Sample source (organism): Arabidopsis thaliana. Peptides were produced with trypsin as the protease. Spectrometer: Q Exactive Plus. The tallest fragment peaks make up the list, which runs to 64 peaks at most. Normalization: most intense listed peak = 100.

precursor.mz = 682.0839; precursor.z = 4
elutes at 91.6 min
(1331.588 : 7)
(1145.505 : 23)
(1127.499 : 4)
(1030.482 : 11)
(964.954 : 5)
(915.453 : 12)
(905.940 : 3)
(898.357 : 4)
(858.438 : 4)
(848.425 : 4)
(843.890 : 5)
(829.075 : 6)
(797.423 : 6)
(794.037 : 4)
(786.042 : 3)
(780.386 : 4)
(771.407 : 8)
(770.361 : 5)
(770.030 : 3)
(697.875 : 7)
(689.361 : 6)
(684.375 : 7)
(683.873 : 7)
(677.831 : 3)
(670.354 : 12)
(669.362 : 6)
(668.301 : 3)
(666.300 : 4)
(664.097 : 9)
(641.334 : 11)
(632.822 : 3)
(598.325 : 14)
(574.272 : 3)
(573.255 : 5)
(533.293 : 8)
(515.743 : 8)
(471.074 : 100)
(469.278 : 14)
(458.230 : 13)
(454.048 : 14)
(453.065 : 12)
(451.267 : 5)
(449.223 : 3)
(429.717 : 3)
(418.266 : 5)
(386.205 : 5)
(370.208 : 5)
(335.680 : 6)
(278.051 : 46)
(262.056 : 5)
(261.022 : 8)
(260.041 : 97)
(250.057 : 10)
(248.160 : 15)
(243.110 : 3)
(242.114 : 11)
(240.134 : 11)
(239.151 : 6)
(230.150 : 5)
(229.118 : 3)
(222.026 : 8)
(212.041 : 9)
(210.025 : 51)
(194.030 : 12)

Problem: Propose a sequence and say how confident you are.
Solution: (+42.01)-AQKVEAQGGKGANLWDDGSTHDAVTK [0.99]

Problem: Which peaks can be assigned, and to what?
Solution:
  1145.505 y11
  248.160 y2
  598.325 b5
  469.278 b4
  458.230 y9^2+
  670.354 y6
  915.453 y9
  641.334 b13^2+
  1030.482 y10
  242.114 b2
  515.743 y10^2+
  533.293 y5
  771.407 y7
  697.875 b14^2+
  1331.588 y12
  797.423 b7
  335.680 y6^2+
  689.361 b14-NH3^2+
  669.362 b6
  386.205 y7^2+
  770.361 b22^3+ isotope
  418.266 y4
  843.890 y16^2+
  451.267 b4-H2O
  573.255 y11^2+
  964.954 y19^2+
  370.208 b3
  230.150 y2-H2O
  666.300 y12^2+
  1127.499 y11-H2O
  848.425 b16^2+
  780.386 b7-NH3
  858.438 y8
  632.822 b13-NH3^2+
  243.110 internal-QGG
  677.831 precursor-NH3^4+
  786.042 y23^3+
  905.940 b17^2+
  449.223 y9-H2O^2+
  429.717 y8^2+
  770.030 b22^3+

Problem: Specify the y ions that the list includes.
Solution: y2, y4, y5, y6, y7, y8, y9, y10, y11, y12, y16, y19 and y23.

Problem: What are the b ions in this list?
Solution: b2, b3, b4, b5, b6, b7, b13, b14, b16, b17 and b22.

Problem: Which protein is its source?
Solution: PYK10-binding protein 1 (PBP1, O04314), residues 2 to 27 (other genes whose proteins hold it: 4).

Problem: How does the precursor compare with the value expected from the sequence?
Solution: Taking 682.0849 as the calculated m/z, the error equals -1.4 ppm.